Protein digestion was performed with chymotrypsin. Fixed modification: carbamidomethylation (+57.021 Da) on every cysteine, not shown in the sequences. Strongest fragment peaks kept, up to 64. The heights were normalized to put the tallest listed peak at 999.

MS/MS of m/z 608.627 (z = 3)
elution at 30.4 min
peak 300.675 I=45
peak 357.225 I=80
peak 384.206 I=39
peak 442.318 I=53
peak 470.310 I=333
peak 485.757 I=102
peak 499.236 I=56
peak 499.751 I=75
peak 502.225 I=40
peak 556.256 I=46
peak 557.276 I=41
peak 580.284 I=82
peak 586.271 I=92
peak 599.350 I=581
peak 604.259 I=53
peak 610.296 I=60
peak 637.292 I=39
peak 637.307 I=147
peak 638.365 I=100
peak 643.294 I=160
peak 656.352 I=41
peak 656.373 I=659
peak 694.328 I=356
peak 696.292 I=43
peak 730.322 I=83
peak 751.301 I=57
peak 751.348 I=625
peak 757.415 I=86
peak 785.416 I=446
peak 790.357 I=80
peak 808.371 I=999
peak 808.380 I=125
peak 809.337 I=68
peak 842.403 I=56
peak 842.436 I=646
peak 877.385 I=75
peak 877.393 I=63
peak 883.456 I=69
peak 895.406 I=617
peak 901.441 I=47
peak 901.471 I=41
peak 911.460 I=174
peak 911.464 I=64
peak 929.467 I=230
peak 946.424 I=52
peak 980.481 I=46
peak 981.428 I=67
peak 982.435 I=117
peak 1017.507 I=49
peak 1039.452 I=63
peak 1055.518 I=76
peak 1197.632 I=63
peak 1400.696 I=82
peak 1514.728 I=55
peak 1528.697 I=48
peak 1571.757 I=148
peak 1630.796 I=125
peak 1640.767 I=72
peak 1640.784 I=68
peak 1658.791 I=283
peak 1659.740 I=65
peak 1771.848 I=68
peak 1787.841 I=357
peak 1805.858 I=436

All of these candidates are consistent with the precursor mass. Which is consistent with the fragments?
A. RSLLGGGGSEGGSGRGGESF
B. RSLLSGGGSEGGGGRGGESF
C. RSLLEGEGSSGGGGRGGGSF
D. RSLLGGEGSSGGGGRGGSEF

The answer is C. b and y ions matched: 6 for A, 4 for B, 19 for C and 3 for D.

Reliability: secure, 99%
Assignments:
mz,ion
357.23,b3
384.21,b7-H2O++
470.31,b4
499.75,b10-H2O++
580.28,y6
599.35,b5
604.26,y15-H2O++
637.31,y7
638.37,b6-H2O
656.37,b6
694.33,y8
751.35,y9
785.42,b7
790.36,y10-H2O
808.37,y10
842.44,b8
877.39,y11-H2O
895.41,y11
901.47,a9
911.46,b9-H2O
929.47,b9
982.44,y12
1039.45,y13
1055.52,b11-H2O
1400.70,b15
1514.73,b17
1571.76,b18
1630.80,a19
1640.77,b19-H2O
1658.79,b19